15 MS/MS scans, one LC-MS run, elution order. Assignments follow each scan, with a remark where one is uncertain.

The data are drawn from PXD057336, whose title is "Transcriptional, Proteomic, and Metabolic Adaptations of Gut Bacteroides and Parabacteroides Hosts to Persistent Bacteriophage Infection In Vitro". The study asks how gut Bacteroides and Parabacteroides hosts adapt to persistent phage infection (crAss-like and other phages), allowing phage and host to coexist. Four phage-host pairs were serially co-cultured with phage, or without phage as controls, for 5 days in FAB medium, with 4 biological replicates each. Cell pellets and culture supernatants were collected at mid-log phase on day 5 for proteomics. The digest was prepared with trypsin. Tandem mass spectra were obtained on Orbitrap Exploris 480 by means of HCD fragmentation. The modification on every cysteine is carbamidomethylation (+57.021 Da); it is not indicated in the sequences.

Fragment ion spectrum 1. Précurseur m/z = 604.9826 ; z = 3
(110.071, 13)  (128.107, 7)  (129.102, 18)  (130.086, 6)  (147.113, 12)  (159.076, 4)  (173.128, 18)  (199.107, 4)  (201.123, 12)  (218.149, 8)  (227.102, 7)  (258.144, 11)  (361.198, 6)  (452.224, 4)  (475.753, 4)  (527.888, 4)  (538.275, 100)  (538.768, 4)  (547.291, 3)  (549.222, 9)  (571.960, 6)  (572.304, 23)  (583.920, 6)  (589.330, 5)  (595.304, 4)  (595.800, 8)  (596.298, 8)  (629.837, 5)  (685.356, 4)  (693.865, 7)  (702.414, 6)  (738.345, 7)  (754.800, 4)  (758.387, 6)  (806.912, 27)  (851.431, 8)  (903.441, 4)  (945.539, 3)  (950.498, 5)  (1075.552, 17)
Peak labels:
538.275	y(4)+
903.441	y(7)+ +HID
452.224	y(7)++
629.837	y(11)++
693.865	y(12)++ +Q
758.387	y(13)++ +E
806.912	y(14)++ +P
571.960	y(15)+++ +T
201.123	b(2)+ +VT
685.356	y(12)-NH3++
173.128	a(2)+
199.107	int TP
227.102	int PE
110.071	imm. H
Proposed peptide: VTPEQGAVKHIDPRHE
Estimated probability: 90%
Measured neutral mass: 1811.926 Da | Order not fixed by the main ion series: G6-K9, H10-D12, P13-E16

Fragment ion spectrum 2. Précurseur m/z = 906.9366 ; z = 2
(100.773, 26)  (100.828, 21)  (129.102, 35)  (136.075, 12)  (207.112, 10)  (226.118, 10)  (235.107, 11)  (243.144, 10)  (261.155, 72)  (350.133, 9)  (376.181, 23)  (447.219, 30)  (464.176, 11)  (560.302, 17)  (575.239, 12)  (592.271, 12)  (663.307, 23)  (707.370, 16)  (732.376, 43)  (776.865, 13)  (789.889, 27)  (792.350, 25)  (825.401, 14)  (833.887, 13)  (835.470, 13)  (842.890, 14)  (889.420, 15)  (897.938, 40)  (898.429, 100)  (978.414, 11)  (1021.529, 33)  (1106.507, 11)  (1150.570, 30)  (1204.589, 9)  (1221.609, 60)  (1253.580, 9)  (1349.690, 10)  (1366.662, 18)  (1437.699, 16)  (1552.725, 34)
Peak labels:
261.155	y(2)+ +NK
376.181	y(3)+ +D
447.219	y(4)+ +A
560.302	y(5)+ +L
707.370	y(6)+ +F
835.470	y(7)+ +K
1021.529	y(9)+ +GE
1150.570	y(10)+ +E
1221.609	y(11)+ +A
1349.690	y(12)+ +K
732.376	y(13)++ +N
789.889	y(14)++ +D
825.401	y(15)++ +A
235.107	b(2)+ +YA
350.133	b(3)+ +D
464.176	b(4)+ +N
592.271	b(5)+ +K
663.307	b(6)+ +A
792.350	b(7)+ +E
978.414	b(9)+ +GE
1106.507	b(10)+ +K
1253.580	b(11)+ +F
1366.662	b(12)+ +L
1437.699	b(13)+ +A
1552.725	b(14)+ +D
776.865	b(14)++
833.887	b(15)++ +N
129.102	y(1)-H2O+
243.144	y(2)-H2O+
1204.589	y(11)-NH3+
575.239	b(5)-NH3+
207.112	a(2)+
897.938	precursor-H2O++
898.429	precursor-NH3++
136.075	imm. Y
Proposed peptide: YADNKAEGEKFLADNK
Estimated probability: 99%
Measured neutral mass: 1811.859 Da | Order not fixed by the main ion series: G8-E9

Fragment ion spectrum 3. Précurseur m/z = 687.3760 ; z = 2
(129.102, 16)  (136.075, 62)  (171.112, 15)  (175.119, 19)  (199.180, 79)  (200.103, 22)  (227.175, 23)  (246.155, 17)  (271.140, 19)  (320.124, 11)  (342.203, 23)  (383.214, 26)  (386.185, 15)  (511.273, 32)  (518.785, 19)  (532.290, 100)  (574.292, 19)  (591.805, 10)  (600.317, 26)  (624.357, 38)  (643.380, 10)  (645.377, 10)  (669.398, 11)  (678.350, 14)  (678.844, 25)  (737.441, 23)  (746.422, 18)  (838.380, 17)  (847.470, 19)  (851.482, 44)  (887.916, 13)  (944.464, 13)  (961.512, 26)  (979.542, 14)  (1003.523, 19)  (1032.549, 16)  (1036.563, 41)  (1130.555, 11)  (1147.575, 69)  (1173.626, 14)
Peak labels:
532.290	y(4)+
645.377	y(5)+ +I
746.422	y(6)+ +T
847.470	y(7)+ +T
961.512	y(8)+ +N
1032.549	y(9)+ +A
1147.575	y(10)+ +D
574.292	y(10)++
227.175	b(2)+ +LI
342.203	b(3)+ +D
129.102	y(1)-H2O+
1130.555	y(10)-NH3+
199.180	a(2)+
386.185	int PCK
Proposed peptide: LIDANTTIPCKK
Estimated probability: 99%
Protein's organism: Bacteroides intestinalis | Measured neutral mass: 1372.737 Da | Order not fixed by the main ion series: P9-K12
Likely co-fragmented peptide: SSYGQNLLQHAR (2+), giving y(1)+ 175.119, y(2)+ 246.155, y(3)+ 383.214, y(4)+ 511.273, y(5)+ 624.357, y(6)+ 737.441, y(7)+ 851.482, y(8)+ 979.542, y(9)+ 1036.563

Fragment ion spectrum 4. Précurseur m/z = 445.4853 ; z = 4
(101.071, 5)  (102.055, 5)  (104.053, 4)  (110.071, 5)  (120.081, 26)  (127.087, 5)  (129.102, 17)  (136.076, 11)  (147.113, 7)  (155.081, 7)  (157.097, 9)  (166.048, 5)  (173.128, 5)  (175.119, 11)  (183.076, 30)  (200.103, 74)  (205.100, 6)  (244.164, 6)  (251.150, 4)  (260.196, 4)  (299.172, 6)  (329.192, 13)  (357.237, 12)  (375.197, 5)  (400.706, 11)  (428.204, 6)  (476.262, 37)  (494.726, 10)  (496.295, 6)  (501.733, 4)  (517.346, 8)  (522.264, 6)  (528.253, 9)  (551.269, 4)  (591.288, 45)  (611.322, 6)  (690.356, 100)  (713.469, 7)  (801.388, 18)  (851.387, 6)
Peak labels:
175.119	y(1)+ +R
517.346	y(4)+ +TIK
713.469	y(6)+ +PV
357.237	y(6)++
528.253	b(5)+
329.192	a(3)+
102.055	imm. E
104.053	imm. M
136.076	imm. Y
Proposed peptide: RAENGM(ox)IYDPVTIKR
Estimated probability: 90%
Measured neutral mass: 1777.912 Da | Order not fixed by the main ion series: R1-G5, M6-D9, P10-V11, T12-K14
Likely co-fragmented peptide: AQVDFGPR (2+), giving b(2)+ 200.103, b(3)+ 299.172, y(4)+ 476.262, y(5)+ 591.288, y(6)+ 690.356

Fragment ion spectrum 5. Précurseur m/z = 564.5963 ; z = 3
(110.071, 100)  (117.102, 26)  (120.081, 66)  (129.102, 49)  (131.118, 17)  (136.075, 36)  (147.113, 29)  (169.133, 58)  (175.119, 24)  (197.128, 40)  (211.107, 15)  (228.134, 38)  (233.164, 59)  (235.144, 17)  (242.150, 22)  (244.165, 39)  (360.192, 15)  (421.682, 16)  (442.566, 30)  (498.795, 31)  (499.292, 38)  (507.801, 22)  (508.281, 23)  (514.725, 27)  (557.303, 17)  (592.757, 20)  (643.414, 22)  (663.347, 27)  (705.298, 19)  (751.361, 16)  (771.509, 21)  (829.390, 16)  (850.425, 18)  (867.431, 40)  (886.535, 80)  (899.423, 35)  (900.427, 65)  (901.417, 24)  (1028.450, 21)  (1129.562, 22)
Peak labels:
147.113	y(1)+ +K
244.165	y(2)+ +P
508.281	y(4)+ +YT
751.361	y(6)+ +DQ
850.425	y(7)+ +V
705.298	b(5)+
421.682	b(6)++ +H
592.757	b(9)++ +VDQ
129.102	y(1)-H2O+
110.071	imm. H
120.081	imm. F
136.075	imm. Y
Proposed peptide: HQYEFHVDQYTPK
Estimated probability: 99%
Protein's organism: Bacteroides intestinalis | Measured neutral mass: 1690.767 Da | Order not fixed by the main ion series: H1-F5, D8-Q9, Y10-T11

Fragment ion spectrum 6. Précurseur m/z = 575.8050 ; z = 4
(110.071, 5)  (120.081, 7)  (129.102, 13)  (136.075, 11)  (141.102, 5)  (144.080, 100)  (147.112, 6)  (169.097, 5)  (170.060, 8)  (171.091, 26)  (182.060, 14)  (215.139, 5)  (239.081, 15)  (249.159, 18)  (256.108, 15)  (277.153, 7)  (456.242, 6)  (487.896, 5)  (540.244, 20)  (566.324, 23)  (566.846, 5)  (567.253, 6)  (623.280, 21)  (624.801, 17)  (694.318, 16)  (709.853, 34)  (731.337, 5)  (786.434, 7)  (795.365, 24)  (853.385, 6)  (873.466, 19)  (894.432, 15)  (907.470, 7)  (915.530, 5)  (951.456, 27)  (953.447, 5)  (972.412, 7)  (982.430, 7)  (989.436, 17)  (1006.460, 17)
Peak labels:
624.801	y(10)++
709.853	y(12)++ +GI
566.324	b(11)-H2O++
136.075	imm. Y
Proposed peptide: IKQVAENVGIPREEVENYGR
Estimated probability: 60%
Measured neutral mass: 2299.191 Da

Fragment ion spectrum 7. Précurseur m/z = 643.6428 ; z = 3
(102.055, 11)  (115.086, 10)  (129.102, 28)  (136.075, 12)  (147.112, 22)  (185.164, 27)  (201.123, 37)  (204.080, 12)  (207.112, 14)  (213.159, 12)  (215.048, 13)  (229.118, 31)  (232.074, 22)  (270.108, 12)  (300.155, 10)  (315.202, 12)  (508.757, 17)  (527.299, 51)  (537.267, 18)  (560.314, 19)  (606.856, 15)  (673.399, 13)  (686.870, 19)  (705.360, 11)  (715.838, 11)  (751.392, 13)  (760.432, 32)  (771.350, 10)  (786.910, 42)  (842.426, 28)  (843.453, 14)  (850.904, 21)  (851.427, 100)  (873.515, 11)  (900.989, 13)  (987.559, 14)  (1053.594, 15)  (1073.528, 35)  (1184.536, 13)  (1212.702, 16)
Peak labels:
147.112	y(1)+ +K
315.202	y(3)+ +PA
1184.536	y(11)+
715.838	y(13)++ +FV
850.904	y(16)++ +AAQ
229.118	b(2)+ +VE
300.155	b(3)+ +A
129.102	y(1)-H2O+
771.350	y(14)-NH3++
201.123	a(2)+
102.055	imm. E
Proposed peptide: VEAAQFVATHDGEVCPAK
Estimated probability: 90%
Measured neutral mass: 1927.907 Da | Order not fixed by the main ion series: V1-E2, A4-Q5, F6-V7, A8-C15, P16-A17

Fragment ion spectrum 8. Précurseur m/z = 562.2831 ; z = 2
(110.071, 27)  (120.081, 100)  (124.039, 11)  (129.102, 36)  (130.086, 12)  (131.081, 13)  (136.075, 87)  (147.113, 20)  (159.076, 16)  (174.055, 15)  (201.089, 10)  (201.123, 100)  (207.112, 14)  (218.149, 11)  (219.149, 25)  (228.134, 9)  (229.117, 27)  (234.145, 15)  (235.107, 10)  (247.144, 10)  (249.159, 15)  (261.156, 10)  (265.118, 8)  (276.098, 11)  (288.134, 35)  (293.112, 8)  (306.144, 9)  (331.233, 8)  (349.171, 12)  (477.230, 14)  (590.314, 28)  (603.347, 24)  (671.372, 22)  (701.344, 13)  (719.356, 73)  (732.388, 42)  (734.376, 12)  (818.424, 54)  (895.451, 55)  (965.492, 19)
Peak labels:
147.113	y(1)+ +K
234.145	y(2)+ +S
349.171	y(3)+ +D
477.230	y(4)+ +Q
590.314	y(5)+ +L
719.356	y(6)+ +E
818.424	y(7)+ +V
965.492	y(8)+ +F
159.076	b(2)+ +AS
306.144	b(3)+ +F
129.102	y(1)-H2O+
130.086	y(1)-NH3+
701.344	y(6)-H2O+
288.134	b(3)-H2O+
131.081	a(2)+
207.112	int SF-CO
219.149	int FV-CO
235.107	int SF
247.144	int FV
120.081	imm. F
Proposed peptide: ASFVELQDSK
Estimated probability: 99%
Measured neutral mass: 1122.552 Da | Order not fixed by the main ion series: A1-S2
Likely co-fragmented peptide: DLYENSALAK (2+), giving y(2)+ 218.149, b(2)+ 229.117, y(3)+ 331.233, y(6)+ 603.347, y(7)+ 732.388, y(8)+ 895.451

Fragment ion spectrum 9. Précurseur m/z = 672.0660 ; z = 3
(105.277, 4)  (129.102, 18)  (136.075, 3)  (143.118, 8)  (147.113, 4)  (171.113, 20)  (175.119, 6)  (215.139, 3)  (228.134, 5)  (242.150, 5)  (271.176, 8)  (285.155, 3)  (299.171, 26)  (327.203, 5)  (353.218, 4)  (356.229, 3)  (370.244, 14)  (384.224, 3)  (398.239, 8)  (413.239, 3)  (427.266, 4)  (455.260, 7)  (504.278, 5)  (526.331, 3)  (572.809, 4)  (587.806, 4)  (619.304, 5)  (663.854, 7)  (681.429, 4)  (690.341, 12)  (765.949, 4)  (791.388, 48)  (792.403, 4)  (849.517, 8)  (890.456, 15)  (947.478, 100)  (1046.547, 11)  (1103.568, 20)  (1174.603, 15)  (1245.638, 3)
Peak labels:
147.113	y(1)+ +K
681.429	y(7)+
849.517	y(9)+ +PA
765.949	y(15)++
129.102	y(1)-H2O+
215.139	a(2)+
Proposed peptide: EILKPEVVEKPAPAPVVAK
Estimated probability: 60%
Measured neutral mass: 2013.176 Da
Likely co-fragmented peptide: VAAGVGVTADTLDR (2+), giving b(2)+ 171.113, y(1)+ 175.119, b(3)+ 242.150, b(4)+ 299.171, b(5)+ 398.239, b(6)+ 455.260, y(4)+ 504.278, y(5)+ 619.304, y(6)+ 690.341, y(7)+ 791.388, y(8)+ 890.456, y(9)+ 947.478, y(10)+ 1046.547, y(11)+ 1103.568, y(12)+ 1174.603, y(13)+ 1245.638

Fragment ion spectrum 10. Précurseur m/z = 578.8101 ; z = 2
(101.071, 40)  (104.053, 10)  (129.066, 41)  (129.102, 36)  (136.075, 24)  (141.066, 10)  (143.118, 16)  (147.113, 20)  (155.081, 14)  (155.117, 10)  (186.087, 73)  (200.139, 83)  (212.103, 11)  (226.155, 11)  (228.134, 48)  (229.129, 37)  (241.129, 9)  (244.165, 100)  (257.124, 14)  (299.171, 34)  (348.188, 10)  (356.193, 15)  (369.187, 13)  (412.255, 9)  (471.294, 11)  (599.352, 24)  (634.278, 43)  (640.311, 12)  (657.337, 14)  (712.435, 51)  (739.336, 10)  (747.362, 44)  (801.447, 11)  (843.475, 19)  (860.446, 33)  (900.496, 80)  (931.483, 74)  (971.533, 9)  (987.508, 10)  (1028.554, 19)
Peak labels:
147.113	y(1)+ +K
244.165	y(2)+ +P
471.294	y(4)+ +NI
599.352	y(5)+ +Q
712.435	y(6)+ +L
843.475	y(7)+ +M
900.496	y(8)+ +G
971.533	y(9)+ +A
1028.554	y(10)+ +G
129.066	b(2)+ +GA
186.087	b(3)+ +G
257.124	b(4)+ +A
129.102	y(1)-H2O+
226.155	y(2)-H2O+
101.071	a(2)+
229.129	a(4)+
356.193	int LQN
104.053	imm. M
Proposed peptide: GAGAGMLQNIPK
Estimated probability: 99%
Measured neutral mass: 1155.606 Da | Order not fixed by the main ion series: G1-A2, N9-I10
Likely co-fragmented peptide: NIALLGNDGSGK (2+), giving b(2)+ 228.134, b(3)+ 299.171, y(4)+ 348.188, b(4)+ 412.255, y(7)+ 634.278, y(8)+ 747.362, y(9)+ 860.446, y(10)+ 931.483

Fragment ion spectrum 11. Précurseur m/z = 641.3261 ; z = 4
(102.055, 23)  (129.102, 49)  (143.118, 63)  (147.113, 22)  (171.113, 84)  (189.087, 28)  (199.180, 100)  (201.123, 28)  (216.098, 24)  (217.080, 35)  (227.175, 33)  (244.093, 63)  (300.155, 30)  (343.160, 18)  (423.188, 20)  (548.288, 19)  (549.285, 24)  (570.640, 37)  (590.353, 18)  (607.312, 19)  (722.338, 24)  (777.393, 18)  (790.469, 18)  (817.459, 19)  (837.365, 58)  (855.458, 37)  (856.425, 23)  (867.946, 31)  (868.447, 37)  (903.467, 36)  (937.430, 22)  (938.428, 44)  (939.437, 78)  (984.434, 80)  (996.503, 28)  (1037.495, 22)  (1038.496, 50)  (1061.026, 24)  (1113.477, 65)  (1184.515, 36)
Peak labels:
147.113	y(1)+ +K
590.353	y(5)+
790.469	y(7)+ +SI
867.946	y(15)++
903.467	y(16)++ +A
227.175	b(2)+ +II
129.102	y(1)-H2O+
199.180	a(2)+
102.055	imm. E
868.447	y(15)++ iso1
Proposed peptide: IISEENAATAYHACLQSISDIKK
Estimated probability: 90%
Measured neutral mass: 2561.275 Da | Order not fixed by the main ion series: S3-A7, T9-Q16, S17-I18, S19-K22
Likely co-fragmented peptide: VAEFDDALM(ox)EK (2+), giving b(2)+ 171.113, b(3)+ 300.155, y(3)+ 423.188, y(5)+ 607.312, y(6)+ 722.338, y(7)+ 837.365, y(8)+ 984.434, y(9)+ 1113.477, y(10)+ 1184.515

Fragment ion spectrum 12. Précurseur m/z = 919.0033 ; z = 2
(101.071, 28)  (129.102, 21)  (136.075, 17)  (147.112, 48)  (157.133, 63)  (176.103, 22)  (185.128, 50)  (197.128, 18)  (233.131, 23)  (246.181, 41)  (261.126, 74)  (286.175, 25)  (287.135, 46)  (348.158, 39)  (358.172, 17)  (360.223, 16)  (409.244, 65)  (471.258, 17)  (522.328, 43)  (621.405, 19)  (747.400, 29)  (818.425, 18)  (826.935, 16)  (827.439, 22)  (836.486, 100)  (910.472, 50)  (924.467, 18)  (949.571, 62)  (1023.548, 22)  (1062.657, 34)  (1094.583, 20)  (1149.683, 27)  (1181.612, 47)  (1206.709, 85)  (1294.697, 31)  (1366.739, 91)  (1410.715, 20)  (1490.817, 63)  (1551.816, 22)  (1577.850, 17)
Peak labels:
147.112	y(1)+ +K
246.181	y(2)+ +V
409.244	y(3)+ +Y
522.328	y(4)+ +L
836.486	y(7)+ +SQV
949.571	y(8)+ +I
1062.657	y(9)+ +L
1149.683	y(10)+ +S
1206.709	y(11)+ +G
1366.739	y(12)+ +C
1551.816	y(14)+ +GQ
826.935	y(15)++ +T
185.128	b(2)+ +AI
286.175	b(3)+ +T
471.258	b(5)+ +GQ
129.102	y(1)-H2O+
818.425	y(15)-NH3++
157.133	a(2)+
287.135	int TGQ
101.071	imm. Q
136.075	imm. Y
827.439	y(15)++ iso1
Proposed peptide: AITGQCGSLISQVLYVK
Estimated probability: 90%
Protein's organism: Bacteroides intestinalis | Measured neutral mass: 1835.992 Da | Order not fixed by the main ion series: A1-I2, G4-Q5, S11-V13

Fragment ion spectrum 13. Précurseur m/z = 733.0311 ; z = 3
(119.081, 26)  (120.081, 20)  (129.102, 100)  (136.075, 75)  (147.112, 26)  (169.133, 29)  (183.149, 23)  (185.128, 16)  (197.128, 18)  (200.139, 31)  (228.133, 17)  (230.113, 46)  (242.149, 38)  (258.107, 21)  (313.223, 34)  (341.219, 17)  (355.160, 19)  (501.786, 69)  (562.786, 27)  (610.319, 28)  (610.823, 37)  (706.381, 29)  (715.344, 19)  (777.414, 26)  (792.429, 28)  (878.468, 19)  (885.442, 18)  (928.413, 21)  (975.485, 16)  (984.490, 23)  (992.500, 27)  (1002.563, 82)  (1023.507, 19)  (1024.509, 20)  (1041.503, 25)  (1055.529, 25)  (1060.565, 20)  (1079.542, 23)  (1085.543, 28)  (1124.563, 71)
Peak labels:
147.112	y(1)+ +K
706.381	y(6)+
777.414	y(7)+ +A
878.468	y(8)+ +T
992.500	y(9)+ +N
200.139	b(2)+ +AK
928.413	b(9)+
1041.503	b(10)+ +L
129.102	y(1)-H2O+
975.485	y(9)-NH3+
1023.507	b(10)-H2O+
228.133	int GAV
136.075	imm. Y
1024.509	b(10)-H2O+ iso1
Proposed peptide: AKPGAVCEDLYNTAIDMVTK picked at isotope +1
Estimated probability: 90%
Measured neutral mass: 2196.071 Da (M+1 peak) | Order not fixed by the main ion series: A1-K2, P3-D9, I15-T19

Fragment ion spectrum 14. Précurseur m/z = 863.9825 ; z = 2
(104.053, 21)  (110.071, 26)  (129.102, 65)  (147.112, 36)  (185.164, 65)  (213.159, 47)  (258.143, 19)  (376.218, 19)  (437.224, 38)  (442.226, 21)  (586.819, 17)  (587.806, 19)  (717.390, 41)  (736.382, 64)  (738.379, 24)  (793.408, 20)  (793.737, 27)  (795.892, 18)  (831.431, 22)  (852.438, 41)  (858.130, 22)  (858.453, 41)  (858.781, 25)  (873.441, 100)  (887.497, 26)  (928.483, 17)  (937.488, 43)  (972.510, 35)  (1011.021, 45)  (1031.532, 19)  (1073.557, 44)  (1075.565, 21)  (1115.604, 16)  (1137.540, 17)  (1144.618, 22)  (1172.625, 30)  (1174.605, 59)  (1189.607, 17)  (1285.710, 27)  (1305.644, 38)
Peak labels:
147.112	y(1)+ +K
1031.532	y(10)+
1144.618	y(11)+ +L
129.102	y(1)-H2O+
937.488	b(10)-H2O+
Proposed peptide: GIIDAILDGSIDKAPTK
Estimated probability: 60%
Measured neutral mass: 1725.950 Da

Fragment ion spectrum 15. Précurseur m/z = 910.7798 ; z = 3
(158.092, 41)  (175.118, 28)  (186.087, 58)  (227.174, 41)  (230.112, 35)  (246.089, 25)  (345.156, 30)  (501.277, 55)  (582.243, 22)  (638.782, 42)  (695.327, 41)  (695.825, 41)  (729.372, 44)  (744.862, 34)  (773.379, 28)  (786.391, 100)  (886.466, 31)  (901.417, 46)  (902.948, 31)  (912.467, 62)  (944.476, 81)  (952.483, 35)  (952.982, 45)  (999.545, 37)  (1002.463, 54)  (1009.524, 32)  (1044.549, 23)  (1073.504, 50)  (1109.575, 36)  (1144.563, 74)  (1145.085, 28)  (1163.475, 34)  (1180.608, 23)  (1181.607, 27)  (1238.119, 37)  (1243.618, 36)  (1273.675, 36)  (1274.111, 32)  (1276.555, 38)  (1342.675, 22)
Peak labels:
175.118	y(1)+ +R
501.277	y(4)+ +PQT
729.372	y(6)+ +PM
786.391	y(7)+ +G
901.417	y(8)+ +D
1002.463	y(9)+ +T
1073.504	y(10)+ +A
1243.618	y(12)+ +VA
1342.675	y(13)+ +V
246.089	b(2)+ +NM
158.092	y(1)-NH3+
230.112	int TGA
Proposed peptide: NMITGAAQMDGAILVVAATDGPMPQTR picked at isotope +1
Estimated probability: 90%
Measured neutral mass: 2729.318 Da (M+1 peak) | Order not fixed by the main ion series: N1-M2, I3-L14, V16-A17, P22-M23, P24-T26